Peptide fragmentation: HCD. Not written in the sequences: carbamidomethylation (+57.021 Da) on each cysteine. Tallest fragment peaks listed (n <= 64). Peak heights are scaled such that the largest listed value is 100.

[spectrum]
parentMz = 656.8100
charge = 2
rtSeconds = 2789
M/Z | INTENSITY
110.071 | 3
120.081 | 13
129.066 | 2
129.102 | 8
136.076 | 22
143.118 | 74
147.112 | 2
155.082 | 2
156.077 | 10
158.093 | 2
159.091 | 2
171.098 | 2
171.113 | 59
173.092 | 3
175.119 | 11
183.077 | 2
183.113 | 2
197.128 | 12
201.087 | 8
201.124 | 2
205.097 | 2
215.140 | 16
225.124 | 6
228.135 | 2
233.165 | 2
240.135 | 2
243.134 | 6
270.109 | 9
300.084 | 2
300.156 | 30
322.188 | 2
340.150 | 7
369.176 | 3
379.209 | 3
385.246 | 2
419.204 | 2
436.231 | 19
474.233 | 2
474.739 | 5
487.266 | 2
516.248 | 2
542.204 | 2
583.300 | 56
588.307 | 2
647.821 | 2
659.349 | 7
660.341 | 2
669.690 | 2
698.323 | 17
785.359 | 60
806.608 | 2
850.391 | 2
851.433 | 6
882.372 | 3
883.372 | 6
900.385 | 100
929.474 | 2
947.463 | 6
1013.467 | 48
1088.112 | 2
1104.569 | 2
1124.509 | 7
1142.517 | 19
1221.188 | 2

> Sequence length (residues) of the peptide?
12 residues.

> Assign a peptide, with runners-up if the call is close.
GLEIDSDFGGFR (prob. 99%)

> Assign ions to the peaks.
y1 175.119 | y2 322.188 | y3 379.209 | y4 436.231 | y5 583.300 | y6 698.323 | y7 785.359 | y8 900.385 | y9 1013.467 | y10 1142.517 | b2 171.113 | b3 300.156 | y1-NH3 158.093 | y4-NH3 419.204 | y8-H2O 882.372 | y10-H2O 1124.509 | a2 143.118 | int FG 205.097 | int LE-CO 215.140 | int LE-H2O 225.124 | int LE 243.134 | imm(F) 120.081

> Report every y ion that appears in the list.
y1, y2, y3, y4, y5, y6, y7, y8, y9 and y10.

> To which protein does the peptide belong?
Apoptosis-inducing factor 1, mitochondrial (AIFM1, O95831), residues 411 to 422.